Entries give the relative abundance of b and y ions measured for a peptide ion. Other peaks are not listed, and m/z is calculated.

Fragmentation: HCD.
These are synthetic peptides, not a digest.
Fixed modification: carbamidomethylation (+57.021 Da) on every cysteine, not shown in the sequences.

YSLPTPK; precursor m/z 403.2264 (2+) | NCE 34
- 147.113 (13) [y1]
- 221.637 (2) [y4++]
- 244.166 (100) [y2]
- 251.103 (8) [b2]
- 345.213 (8) [y3]
- 442.266 (28) [y4]
- 555.350 (13) [y5]
- 642.382 (24) [y6]

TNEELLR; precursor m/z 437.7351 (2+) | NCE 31
- 175.119 (68) [y1]
- 216.098 (43) [b2]
- 288.203 (40) [y2]
- 345.140 (11) [b3]
- 387.211 (10) [y6++]
- 401.287 (53) [y3]
- 474.183 (1) [b4]
- 530.330 (60) [y4]
- 587.267 (2) [b5]
- 659.372 (100) [y5]
- 700.351 (3) [b6]
- 773.415 (19) [y6]

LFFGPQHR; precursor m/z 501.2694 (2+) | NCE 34
- 175.119 (19) [y1]
- 261.160 (22) [b2]
- 269.148 (15) [y4++]
- 297.659 (17) [y5++]
- 312.178 (7) [y2]
- 371.193 (19) [y6++]
- 408.228 (1) [b3]
- 440.236 (3) [y3]
- 444.727 (5) [y7++]
- 465.250 (1) [b4]
- 537.289 (24) [y4]
- 594.311 (63) [y5]
- 690.361 (1) [b6]
- 741.379 (100) [y6]
- 888.448 (17) [y7]

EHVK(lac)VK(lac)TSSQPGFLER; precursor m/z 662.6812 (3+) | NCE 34
- 175.119 (37) [y1]
- 267.109 (13) [b2]
- 304.162 (3) [y2]
- 311.171 (3) [y5++]
- 359.698 (21) [y6++]
- 366.177 (11) [b3]
- 417.246 (6) [y3]
- 433.243 (5) [b6++]
- 483.766 (4) [b7++]
- 564.314 (5) [y4]
- 566.293 (17) [b4]
- 621.336 (18) [y5]
- 665.362 (23) [b5]
- 718.388 (100) [y6]
- 846.447 (6) [y7]
- 865.478 (11) [b6]
- 933.479 (10) [y8]
- 966.525 (3) [b7]
- 1020.511 (8) [y9]
- 1053.557 (5) [b8]
- 1121.559 (4) [y10]

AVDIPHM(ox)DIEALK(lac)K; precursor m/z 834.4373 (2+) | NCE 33
- 147.113 (27) [y1]
- 171.113 (30) [b2]
- 286.140 (100) [b3]
- 347.229 (44) [y2]
- 399.224 (6) [b4]
- 531.350 (15) [y4]
- 586.803 (15) [y9++]
- 635.329 (50) [y10++]
- 660.393 (9) [y5]
- 773.477 (5) [y6]
- 888.504 (13) [y7]
- 1008.482 (7) [b9]
- 1035.539 (13) [y8]
- 1137.525 (8) [b10]
- 1269.651 (37) [y10]
- 1321.646 (9) [b12]

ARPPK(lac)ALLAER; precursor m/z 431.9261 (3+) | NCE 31
- 175.119 (63) [y1]
- 188.103 (2) [y3++]
- 228.146 (29) [b2]
- 244.645 (3) [y4++]
- 304.162 (12) [y2]
- 311.687 (21) [b5++]
- 325.198 (5) [b3]
- 347.206 (60) [b6++]
- 375.199 (84) [y3]
- 403.748 (11) [b7++]
- 436.764 (1) [y7++]
- 460.290 (7) [b8++]
- 485.290 (5) [y8++]
- 488.283 (100) [y4]
- 533.816 (11) [y9++]
- 601.367 (33) [y5]
- 611.867 (2) [y10++]
- 622.367 (17) [b5]
- 672.404 (33) [y6]
- 693.404 (51) [b6]
- 806.488 (16) [b7]
- 872.520 (1) [y7]
- 919.572 (1) [b8]

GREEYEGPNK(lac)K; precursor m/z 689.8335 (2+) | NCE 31
- 147.113 (57) [y1]
- 214.130 (11) [b2]
- 318.143 (1) [b5++]
- 347.229 (100) [y2]
- 454.230 (4) [y7++]
- 459.701 (3) [b8++]
- 461.272 (4) [y3]
- 472.215 (25) [b4]
- 516.723 (4) [b9++]
- 558.325 (15) [y4]
- 615.346 (49) [y5]
- 616.781 (29) [b10++]
- 635.278 (15) [b5]
- 661.323 (3) [y10++]
- 744.389 (7) [y6]
- 764.321 (57) [b6]
- 821.342 (48) [b7]
- 907.452 (9) [y7]
- 918.395 (4) [b8]
- 1032.438 (48) [b9]
- 1165.537 (2) [y9]
- 1232.554 (9) [b10]

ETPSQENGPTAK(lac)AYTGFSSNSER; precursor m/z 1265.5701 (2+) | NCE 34
- 175.119 (47) [y1]
- 505.237 (31) [y4]
- 679.301 (45) [y6]
- 883.390 (83) [y8]
- 984.438 (61) [y9]
- 1147.501 (85) [y10]
- 1218.539 (100) [y11]
- 1418.655 (98) [y12]
- 1489.692 (45) [y13]
- 1744.814 (64) [y16]

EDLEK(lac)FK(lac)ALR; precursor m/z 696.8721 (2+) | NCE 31
- 175.119 (81) [y1]
- 245.077 (43) [b2]
- 288.203 (23) [y2]
- 353.716 (6) [y5++]
- 358.161 (16) [b3]
- 359.240 (54) [y3]
- 453.774 (13) [y6++]
- 518.295 (1) [y7++]
- 559.356 (47) [y4]
- 574.837 (1) [y8++]
- 706.425 (100) [y5]
- 906.541 (69) [y6]
- 1035.583 (51) [y7]
- 1148.667 (8) [y8]

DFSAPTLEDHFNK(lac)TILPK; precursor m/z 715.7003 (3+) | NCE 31
- 147.113 (11) [y1]
- 244.166 (100) [y2]
- 263.103 (49) [b2]
- 350.135 (14) [b3]
- 357.250 (22) [y3]
- 421.172 (2) [b4]
- 443.274 (1) [y7++]
- 571.381 (3) [y5]
- 585.338 (3) [y9++]
- 642.851 (3) [y10++]
- 707.372 (6) [y11++]
- 732.356 (3) [b7]
- 763.914 (8) [y12++]
- 771.497 (3) [y6]
- 814.438 (9) [y13++]
- 861.399 (2) [b8]
- 862.965 (53) [y14++]
- 885.540 (4) [y7]
- 898.483 (13) [y15++]
- 941.999 (27) [y16++]
- 1015.533 (2) [y17++]
- 1032.609 (2) [y8]
- 1169.668 (5) [y9]
- 1413.737 (4) [y11]
- 1526.821 (1) [y12]
- 1627.869 (2) [y13]
- 1788.844 (1) [b15]

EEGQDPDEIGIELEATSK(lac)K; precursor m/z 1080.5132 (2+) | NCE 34
- 147.113 (35) [y1]
- 259.092 (59) [b2]
- 316.114 (16) [b3]
- 347.229 (79) [y2]
- 434.261 (65) [y3]
- 535.309 (70) [y4]
- 559.199 (21) [b5]
- 606.346 (75) [y5]
- 735.388 (97) [y6]
- 848.472 (43) [y7]
- 977.515 (63) [y8]
- 1147.620 (100) [y10]
- 1260.705 (35) [y11]
- 1601.827 (20) [y14]

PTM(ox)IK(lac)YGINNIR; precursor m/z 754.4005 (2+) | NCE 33
- 175.119 (33) [y1]
- 199.108 (12) [b2]
- 288.203 (5) [y2]
- 346.143 (38) [b3]
- 459.227 (14) [b4]
- 516.289 (13) [y4]
- 629.373 (5) [y5]
- 659.343 (8) [b5]
- 686.394 (57) [y6]
- 849.458 (100) [y7]
- 1049.574 (85) [y8]
- 1162.658 (45) [y9]
- 1309.693 (9) [y10]

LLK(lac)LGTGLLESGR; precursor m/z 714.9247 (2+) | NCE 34
- 175.119 (26) [y1]
- 227.175 (10) [b2]
- 232.140 (8) [y2]
- 319.172 (13) [y3]
- 427.292 (43) [b3]
- 448.215 (9) [y4]
- 561.299 (7) [y5]
- 674.383 (5) [y6]
- 731.405 (22) [y7]
- 832.452 (11) [y8]
- 889.474 (100) [y9]
- 1002.558 (73) [y10]
- 1202.674 (28) [y11]

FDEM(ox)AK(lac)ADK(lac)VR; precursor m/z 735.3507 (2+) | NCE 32
- 175.119 (100) [y1]
- 263.103 (28) [b2]
- 274.187 (8) [y2]
- 392.145 (40) [b3]
- 474.303 (18) [y3]
- 539.181 (14) [b4]
- 539.782 (14) [y8++]
- 589.330 (33) [y4]
- 604.303 (9) [y9++]
- 610.218 (14) [b5]
- 648.295 (5) [b10++]
- 660.367 (43) [y5]
- 860.484 (30) [y6]
- 931.521 (78) [y7]
- 1078.556 (4) [y8]
- 1196.514 (7) [b9]
- 1207.599 (8) [y9]